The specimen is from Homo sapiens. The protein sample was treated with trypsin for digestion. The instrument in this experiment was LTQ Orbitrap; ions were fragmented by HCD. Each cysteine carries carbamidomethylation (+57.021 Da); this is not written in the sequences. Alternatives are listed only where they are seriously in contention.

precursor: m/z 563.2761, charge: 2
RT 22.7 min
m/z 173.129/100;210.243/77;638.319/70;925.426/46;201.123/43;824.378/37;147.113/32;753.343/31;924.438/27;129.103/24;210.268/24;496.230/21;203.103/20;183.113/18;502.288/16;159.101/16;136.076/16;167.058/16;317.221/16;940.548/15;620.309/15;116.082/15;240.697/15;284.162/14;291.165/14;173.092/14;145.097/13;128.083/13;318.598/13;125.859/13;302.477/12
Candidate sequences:
  VTTADP[Oxidation]YASGK - 0.70
  another sequence or form - 0.30
Neutral mass: 1124.538 Da
Identified fragments: 129.103 is y1-H2O, 136.076 is imm(Y), 145.097 is internal-TA-CO, 147.113 is y1, 173.092 is internal-TA, 173.129 is a2, 183.113 is b2-H2O, 201.123 is b2, 203.103 is internal-TT, 284.162 is b3-H2O, 291.165 is y3, 620.309 is y6-H2O, 638.319 is y6, 753.343 is y7, 824.378 is y8, 925.426 is y9